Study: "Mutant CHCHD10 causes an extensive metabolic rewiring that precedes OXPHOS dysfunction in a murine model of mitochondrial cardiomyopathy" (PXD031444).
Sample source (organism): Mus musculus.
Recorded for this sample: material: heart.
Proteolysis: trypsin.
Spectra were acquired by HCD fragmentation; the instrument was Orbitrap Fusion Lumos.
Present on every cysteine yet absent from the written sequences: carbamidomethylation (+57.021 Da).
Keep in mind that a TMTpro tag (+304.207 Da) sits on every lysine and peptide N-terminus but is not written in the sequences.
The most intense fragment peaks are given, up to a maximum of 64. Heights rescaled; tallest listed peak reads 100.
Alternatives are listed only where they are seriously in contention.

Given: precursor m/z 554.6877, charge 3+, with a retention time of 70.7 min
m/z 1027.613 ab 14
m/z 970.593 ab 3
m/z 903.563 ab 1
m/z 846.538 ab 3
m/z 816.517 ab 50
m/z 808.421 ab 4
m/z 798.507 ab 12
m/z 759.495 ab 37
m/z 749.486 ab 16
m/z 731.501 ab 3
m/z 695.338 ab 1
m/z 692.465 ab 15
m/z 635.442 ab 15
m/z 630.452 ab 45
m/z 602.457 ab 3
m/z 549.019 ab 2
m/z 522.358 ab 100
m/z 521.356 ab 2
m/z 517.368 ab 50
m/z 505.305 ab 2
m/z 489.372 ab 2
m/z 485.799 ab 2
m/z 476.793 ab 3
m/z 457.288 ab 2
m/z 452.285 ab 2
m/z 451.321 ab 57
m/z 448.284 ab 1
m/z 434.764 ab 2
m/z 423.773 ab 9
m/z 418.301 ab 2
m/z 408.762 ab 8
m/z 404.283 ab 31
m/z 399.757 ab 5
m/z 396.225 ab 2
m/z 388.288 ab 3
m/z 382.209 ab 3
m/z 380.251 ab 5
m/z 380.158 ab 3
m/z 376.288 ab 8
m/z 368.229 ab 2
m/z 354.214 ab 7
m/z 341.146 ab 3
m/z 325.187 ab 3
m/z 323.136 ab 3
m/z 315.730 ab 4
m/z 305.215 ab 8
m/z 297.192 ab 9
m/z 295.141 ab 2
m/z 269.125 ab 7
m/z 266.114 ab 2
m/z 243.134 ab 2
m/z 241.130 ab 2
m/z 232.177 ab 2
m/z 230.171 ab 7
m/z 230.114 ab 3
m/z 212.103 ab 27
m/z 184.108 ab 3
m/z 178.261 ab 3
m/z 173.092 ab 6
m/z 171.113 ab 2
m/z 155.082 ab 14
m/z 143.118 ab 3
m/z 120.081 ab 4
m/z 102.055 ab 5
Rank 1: VLLEGPGGLAK
Certainty: 99%
Molecular formula: C64[13C]14H134N14[15N]4O20
Intensity explained: 84%
Bonds covered: 10 of 10
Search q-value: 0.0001
Observed mass: 1661.041 Da
Fragment annotation: 522.358 (y2+), 451.321 (y1+), 816.517 (b5+), 517.368 (b2+), 630.452 (b3+), 759.495 (b4+), 404.283 (b1+), 212.103 (int(GPG)), 749.486 (y5+), 692.465 (y4+), 635.442 (y3+), 155.082 (int(GP)), 1027.613 (b8+), 798.507 (b5-H2O+), 423.773 (y6++), 376.288 (a1+), 305.215 (tag ion), 269.125 (int(GPGG)), 102.055 (imm. E), 143.118 (int(GL-CO)), 731.501 (a4+), 846.538 (y6+), 970.593 (b7+), 602.457 (a3+), 325.187 (int(PGGL)), 341.146 (int(EGPG)), 489.372 (a2+), 171.113 (int(GL)), 243.134 (int(LE)), 396.225 (int(PGGLA)), 452.285 (y7++), 903.563 (y7+)